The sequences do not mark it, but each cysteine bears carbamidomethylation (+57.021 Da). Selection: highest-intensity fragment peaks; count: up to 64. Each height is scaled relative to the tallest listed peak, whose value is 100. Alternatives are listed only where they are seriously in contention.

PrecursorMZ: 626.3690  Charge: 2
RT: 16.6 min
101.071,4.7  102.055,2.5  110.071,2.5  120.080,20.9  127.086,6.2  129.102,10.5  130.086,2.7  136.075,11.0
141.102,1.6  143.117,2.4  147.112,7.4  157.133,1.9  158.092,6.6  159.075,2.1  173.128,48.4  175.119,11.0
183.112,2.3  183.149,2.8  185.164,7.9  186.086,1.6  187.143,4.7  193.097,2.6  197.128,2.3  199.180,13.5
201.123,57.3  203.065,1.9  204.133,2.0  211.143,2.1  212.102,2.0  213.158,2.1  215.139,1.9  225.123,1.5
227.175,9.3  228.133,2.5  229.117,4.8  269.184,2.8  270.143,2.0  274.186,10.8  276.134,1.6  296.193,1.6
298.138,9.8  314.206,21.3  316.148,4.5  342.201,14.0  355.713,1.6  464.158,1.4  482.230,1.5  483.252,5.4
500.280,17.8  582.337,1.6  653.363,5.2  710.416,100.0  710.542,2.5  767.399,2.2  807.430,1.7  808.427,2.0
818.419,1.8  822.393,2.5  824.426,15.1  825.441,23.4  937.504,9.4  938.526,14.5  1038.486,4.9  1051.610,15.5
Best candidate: TVLLDPIPEVR
Certainty: high, 99%
Other contenders: nothing close
Elemental formula: C57H98N14O17 | Calculated monoisotopic mass: 1250.7234 Da | Matched intensity: 70% | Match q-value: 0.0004 | Neutral mass: 1250.723 Da
Peak labels:
101.071,4.7(?)  102.055,2.5(imm. E)  110.071,2.5(?)  120.080,20.9(?)  127.086,6.2(?)  129.102,10.5(?)  130.086,2.7(?)  136.075,11.0(?)
141.102,1.6(?)  143.117,2.4(?)  147.112,7.4(?)  157.133,1.9(?)  158.092,6.6(y1-NH3)  159.075,2.1(?)  173.128,48.4(a2)  175.119,11.0(y1)
183.112,2.3(b2-H2O)  183.149,2.8(internal PI-CO)  185.164,7.9(internal VL-CO)  186.086,1.6(?)  187.143,4.7(?)  193.097,2.6(?)  197.128,2.3(?)  199.180,13.5(internal LL-CO)
201.123,57.3(b2)  203.065,1.9(?)  204.133,2.0(?)  211.143,2.1(internal PI)  212.102,2.0(?)  213.158,2.1(internal VL)  215.139,1.9(?)  225.123,1.5(?)
227.175,9.3(internal LL)  228.133,2.5(?)  229.117,4.8(internal LD)  269.184,2.8(?)  270.143,2.0(?)  274.186,10.8(y2)  276.134,1.6(?)  296.193,1.6(b3-H2O)
298.138,9.8(?)  314.206,21.3(b3)  316.148,4.5(?)  342.201,14.0(internal LLD)  355.713,1.6(y6 2+)  464.158,1.4(?)  482.230,1.5(?)  483.252,5.4(y4-NH3)
500.280,17.8(y4)  582.337,1.6(?)  653.363,5.2(?)  710.416,100.0(y6)  710.542,2.5(?)  767.399,2.2(?)  807.430,1.7(y7-H2O)  808.427,2.0(?)
818.419,1.8(?)  822.393,2.5(?)  824.426,15.1(?)  825.441,23.4(y7)  937.504,9.4(?)  938.526,14.5(y8)  1038.486,4.9(?)  1051.610,15.5(y9)

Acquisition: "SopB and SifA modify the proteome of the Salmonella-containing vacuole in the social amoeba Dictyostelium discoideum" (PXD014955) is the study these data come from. The study's record names Dictyostelium discoideum and Salmonella enterica subsp. enterica serovar Typhimurium str. 14028S. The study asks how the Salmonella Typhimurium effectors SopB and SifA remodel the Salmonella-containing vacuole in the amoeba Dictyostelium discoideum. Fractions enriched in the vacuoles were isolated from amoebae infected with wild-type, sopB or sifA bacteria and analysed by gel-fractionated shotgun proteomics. Recorded for this sample: fraction: gel slice 3. The protease here was trypsin. The fragmentation method was HCD, and the measurements were made on Q Exactive.